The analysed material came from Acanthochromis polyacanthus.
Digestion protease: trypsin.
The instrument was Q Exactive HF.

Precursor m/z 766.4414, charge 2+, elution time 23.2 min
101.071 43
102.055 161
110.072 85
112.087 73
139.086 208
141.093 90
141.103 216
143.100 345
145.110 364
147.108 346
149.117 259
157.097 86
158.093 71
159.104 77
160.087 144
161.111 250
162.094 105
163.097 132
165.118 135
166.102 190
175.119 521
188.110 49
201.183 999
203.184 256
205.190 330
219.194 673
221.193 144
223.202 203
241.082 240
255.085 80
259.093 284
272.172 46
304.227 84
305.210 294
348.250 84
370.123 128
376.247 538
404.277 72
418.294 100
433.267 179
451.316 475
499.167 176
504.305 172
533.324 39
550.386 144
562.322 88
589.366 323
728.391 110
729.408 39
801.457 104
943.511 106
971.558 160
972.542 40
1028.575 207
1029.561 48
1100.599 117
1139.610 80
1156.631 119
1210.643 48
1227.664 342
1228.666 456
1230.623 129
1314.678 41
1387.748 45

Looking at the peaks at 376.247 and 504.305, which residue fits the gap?
The residue mass of glutamine (Q) is 128.059, which matches the gap of 128.058.

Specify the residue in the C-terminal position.
R, arginine.

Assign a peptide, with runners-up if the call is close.
[+304.2054]-AQGPAVDLTLSR
Conf.: 99%
Also possible: none

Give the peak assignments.
101.071 [imm Q]; 112.087 [imm R-NH3]; 158.093 [y1-NH3]; 175.119 [y1]; 305.210 [tag ion]; 348.250 [a1]; 376.247 [b1]; 504.305 [b2]; 533.324 [a3]; 589.366 [y5]; 729.408 [b5]; 943.511 [b7]; 971.558 [y9]; 1028.575 [y10]; 1139.610 [y11-NH3]; 1156.631 [y11]

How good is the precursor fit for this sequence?
The error is +0.6 ppm, given a calculated m/z of 766.4409.

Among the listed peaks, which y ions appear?
y1, y5, y9, y10 and y11.

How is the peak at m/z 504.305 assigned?
At m/z 504.305: b2, corresponding to the first 2 residues (AQ), charge 1+.